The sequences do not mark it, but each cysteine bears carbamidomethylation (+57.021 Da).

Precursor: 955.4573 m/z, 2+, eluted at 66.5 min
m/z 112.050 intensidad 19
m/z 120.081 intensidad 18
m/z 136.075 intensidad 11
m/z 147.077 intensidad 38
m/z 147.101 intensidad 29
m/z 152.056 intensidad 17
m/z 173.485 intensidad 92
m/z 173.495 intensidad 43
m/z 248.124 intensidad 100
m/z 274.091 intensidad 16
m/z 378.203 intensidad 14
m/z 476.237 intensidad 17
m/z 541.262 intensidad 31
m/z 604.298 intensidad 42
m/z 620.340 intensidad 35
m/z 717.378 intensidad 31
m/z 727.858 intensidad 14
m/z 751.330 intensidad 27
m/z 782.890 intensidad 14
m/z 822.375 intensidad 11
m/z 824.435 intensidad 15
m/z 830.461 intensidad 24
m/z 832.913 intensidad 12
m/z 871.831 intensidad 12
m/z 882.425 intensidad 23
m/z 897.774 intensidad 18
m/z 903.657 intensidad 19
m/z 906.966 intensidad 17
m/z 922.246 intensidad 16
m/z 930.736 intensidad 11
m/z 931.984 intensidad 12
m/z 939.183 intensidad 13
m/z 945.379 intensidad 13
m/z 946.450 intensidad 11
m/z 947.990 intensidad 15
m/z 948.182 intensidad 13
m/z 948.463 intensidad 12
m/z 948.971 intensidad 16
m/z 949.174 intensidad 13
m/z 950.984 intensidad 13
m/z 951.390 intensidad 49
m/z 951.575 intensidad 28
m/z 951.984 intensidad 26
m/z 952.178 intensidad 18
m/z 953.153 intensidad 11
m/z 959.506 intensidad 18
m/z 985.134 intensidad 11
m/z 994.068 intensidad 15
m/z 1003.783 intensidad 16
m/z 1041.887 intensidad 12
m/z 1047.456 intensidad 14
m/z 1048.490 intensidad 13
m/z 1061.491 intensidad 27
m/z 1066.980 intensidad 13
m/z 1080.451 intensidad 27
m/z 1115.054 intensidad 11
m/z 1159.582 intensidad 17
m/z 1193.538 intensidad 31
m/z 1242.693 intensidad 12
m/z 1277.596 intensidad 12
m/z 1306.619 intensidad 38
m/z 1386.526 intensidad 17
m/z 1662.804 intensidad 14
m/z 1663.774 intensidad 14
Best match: FYPEDVAEELIQDITQ
Posterior probability: 0.99
Lower-ranked matches: nothing close
Modifications: none
Calculated monoisotopic mass: 1908.8993 Da
Species: Homo sapiens
Termini: one end was not made by the enzyme
Order not fixed by the main ion series: F1-V6, D13-I14
Assigned peaks: 120.081: immonium F, 136.075: immonium Y, 147.077: y1, 248.124: y2, 476.237: y4, 604.298: y5, 717.378: y6, 751.330: b6, 822.375: b7, 830.461: y7, 946.450: precursor-H2O²⁺, 959.506: y8, 1080.451: b9, 1159.582: y10, 1193.538: b10, 1306.619: b11, 1662.804: b14

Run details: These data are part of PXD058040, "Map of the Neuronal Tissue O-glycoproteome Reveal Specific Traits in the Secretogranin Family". organism=Homo sapiens. Experimental condition: strain: SH-SY5Y; material: conditioned culture medium (secretome); genotype: wild type; medium: serum-free RPMI. The digesting enzyme was trypsin. Acquisition details: instrument Orbitrap Fusion, fragmentation HCD.